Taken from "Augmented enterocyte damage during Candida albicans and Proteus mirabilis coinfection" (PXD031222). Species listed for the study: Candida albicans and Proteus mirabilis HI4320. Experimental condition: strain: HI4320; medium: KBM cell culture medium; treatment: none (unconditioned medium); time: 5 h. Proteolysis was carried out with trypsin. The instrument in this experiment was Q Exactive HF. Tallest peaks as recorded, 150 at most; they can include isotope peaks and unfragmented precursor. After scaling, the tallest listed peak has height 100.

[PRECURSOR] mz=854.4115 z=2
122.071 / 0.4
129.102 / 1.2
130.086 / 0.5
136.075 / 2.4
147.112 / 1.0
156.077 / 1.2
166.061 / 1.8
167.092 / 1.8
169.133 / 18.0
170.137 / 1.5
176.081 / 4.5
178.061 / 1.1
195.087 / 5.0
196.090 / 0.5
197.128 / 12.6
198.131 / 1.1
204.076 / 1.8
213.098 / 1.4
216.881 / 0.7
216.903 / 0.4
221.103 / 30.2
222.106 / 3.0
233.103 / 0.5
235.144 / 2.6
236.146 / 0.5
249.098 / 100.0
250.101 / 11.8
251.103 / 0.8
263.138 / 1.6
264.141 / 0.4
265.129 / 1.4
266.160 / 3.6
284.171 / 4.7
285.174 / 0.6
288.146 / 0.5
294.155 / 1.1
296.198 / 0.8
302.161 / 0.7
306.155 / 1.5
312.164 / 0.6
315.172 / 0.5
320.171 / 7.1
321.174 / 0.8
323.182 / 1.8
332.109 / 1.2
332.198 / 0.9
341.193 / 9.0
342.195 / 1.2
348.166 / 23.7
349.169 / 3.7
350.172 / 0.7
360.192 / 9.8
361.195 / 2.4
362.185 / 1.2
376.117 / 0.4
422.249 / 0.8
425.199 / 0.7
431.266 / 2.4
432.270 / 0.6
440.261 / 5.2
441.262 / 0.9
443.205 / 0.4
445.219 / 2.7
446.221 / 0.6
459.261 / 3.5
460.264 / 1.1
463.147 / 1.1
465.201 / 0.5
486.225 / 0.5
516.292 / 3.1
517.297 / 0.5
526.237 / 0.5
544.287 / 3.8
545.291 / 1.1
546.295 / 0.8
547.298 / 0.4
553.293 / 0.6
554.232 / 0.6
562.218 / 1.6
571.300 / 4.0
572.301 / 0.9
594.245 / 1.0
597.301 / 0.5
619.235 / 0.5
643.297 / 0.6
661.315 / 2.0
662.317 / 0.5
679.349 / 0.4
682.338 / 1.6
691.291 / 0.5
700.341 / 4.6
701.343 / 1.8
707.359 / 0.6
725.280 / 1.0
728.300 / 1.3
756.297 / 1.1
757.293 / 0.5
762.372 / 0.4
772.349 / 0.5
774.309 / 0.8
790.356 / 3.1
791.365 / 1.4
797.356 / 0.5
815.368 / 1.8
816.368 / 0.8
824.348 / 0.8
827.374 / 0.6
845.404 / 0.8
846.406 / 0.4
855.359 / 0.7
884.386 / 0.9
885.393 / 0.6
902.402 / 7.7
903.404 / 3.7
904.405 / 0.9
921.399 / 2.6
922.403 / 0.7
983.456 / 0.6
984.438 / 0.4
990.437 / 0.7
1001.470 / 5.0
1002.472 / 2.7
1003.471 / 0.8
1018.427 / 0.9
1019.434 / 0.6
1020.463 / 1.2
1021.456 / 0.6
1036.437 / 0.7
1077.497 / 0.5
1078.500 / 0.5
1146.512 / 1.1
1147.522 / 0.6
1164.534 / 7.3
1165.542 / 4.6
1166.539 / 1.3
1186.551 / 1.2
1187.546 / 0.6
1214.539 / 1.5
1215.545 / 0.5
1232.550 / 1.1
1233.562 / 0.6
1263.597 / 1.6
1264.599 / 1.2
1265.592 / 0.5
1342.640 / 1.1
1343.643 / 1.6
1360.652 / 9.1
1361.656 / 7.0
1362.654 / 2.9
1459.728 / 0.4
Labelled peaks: 129.102: y(1)-H2O | 130.086: y(1)-NH3 | 136.075: immonium Y | 147.112: y(1) | 167.092: internal-GH-CO | 169.133: internal-VP-CO | 170.137: internal-VP-CO iso1 | 195.087: internal-GH | 196.090: internal-GH iso1 | 197.128: internal-VP | 198.131: internal-VP iso1 | 221.103: a(2) | 222.106: a(2) iso1 | 235.144: internal-VY-CO | 236.146: internal-VY-CO iso1 | 249.098: b(2) | 250.101: b(2) iso1 | 251.103: b(2) iso2 | 263.138: internal-VY | 264.141: internal-VY iso1 | 266.160: y(2)-H2O | 284.171: y(2) | 285.174: y(2) iso1 | 294.155: internal-VGH | 296.198: internal-VPV | 320.171: a(3) | 321.174: a(3) iso1 | 323.182: y(3)-H2O | 332.109: internal-SDE | 341.193: y(3) | 342.195: y(3) iso1 | 348.166: b(3) | 349.169: b(3) iso1 | 350.172: internal-YVS | 360.192: internal-PVY | 361.195: internal-PVY iso1 | 376.117: internal-DEM | 422.249: y(4)-H2O | 440.261: y(4) | 441.262: y(4) iso1 | 445.219: b(4) | 446.221: b(4) iso1 | 459.261: internal-VPVY | 460.264: internal-VPVY iso1 | 463.147: internal-SDEM | 465.201: internal-YVSD | 516.292: a(5) | 517.297: a(5) iso1 | 544.287: b(5) | 545.291: b(5) iso1 | 546.295: internal-PVYVS | 547.298: internal-PVYVS iso1 | 571.300: y(5) | 572.301: y(5) iso1 | 661.315: internal-PVYVSD | 662.317: internal-PVYVSD iso1 | 682.338: y(6)-H2O | 700.341: y(6) | 701.343: y(6) iso1 | 772.349: b(14)-H2O++ | 797.356: y(7)-H2O | 815.368: y(7) | 816.368: y(7) iso1 | 845.404: precursor-H2O++ | 884.386: y(8)-H2O | 885.393: y(8)-H2O iso1 | 902.402: y(8) | 903.404: y(8) iso1 | 904.405: y(8) iso2 | 983.456: y(9)-H2O | 984.438: y(9)-NH3 | 1001.470: y(9) | 1002.472: y(9) iso1 | 1003.471: y(9) iso2 | 1164.534: y(10) | 1165.542: y(10) iso1 | 1166.539: y(10) iso2 | 1263.597: y(11) | 1264.599: y(11) iso1 | 1265.592: y(11) iso2 | 1342.640: y(12)-H2O | 1343.643: y(12)-H2O iso1 | 1360.652: y(12) | 1361.656: y(12) iso1 | 1362.654: y(12) iso2 | 1459.728: y(13)
Leading candidate: [Gln->pyro-Glu]-QHVPVYVSDEMVGHK
Estimated confidence: 99%
Alternative assignments: n/a
Mods: cyclisation to pyroglutamate on the N-terminus
Precursor mass error: -0.1 ppm
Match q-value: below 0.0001
Species: Proteus mirabilis
Measured neutral mass: 1706.808 Da
Stretches of unproven order: Q1-H2